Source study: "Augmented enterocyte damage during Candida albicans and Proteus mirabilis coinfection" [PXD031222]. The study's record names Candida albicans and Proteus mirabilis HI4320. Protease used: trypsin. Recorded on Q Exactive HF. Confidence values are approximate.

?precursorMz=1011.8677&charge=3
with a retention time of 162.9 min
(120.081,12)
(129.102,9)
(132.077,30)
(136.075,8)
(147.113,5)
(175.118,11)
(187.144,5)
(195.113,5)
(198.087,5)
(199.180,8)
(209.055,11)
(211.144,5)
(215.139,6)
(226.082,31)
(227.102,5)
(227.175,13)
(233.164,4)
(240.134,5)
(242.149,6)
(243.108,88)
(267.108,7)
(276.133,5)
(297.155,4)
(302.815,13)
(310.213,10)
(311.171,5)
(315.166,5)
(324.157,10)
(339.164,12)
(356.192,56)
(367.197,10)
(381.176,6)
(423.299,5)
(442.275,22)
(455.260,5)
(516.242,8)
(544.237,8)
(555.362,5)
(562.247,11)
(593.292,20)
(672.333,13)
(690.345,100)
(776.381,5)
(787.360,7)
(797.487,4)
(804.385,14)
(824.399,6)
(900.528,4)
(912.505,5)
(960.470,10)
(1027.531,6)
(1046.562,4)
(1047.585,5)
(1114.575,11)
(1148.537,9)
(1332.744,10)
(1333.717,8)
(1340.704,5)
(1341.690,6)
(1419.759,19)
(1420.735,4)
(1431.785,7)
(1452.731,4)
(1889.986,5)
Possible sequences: {"NQLVSAYIRPLVFIGDVGMGVNPPEGYK": "90%"}
Modifications: none
Formula: C139H217N35O39S
Error: +0.6 ppm
Protein's organism: Proteus mirabilis
Observed mass: 3032.581 Da
Ion assignments: 147.113 y1, 367.197 y3, 593.292 y5, 690.345 y6, 804.385 y7, 960.470 y9, 1148.537 y11, 243.108 b2, 356.192 b3, 455.260 b4, 129.102 y1-H2O, 672.333 y6-H2O, 787.360 y7-NH3, 226.082 b2-NH3, 339.164 b3-NH3, 195.113 PP internal, 211.144 PL internal, 227.102 PE internal, 242.149 QL internal, 310.213 PLV internal, 311.171 VNP internal, 324.157 PPE internal, 381.176 PPEG internal, 544.237 PPEGY internal, 120.081 Imm-F, 136.075 Imm-Y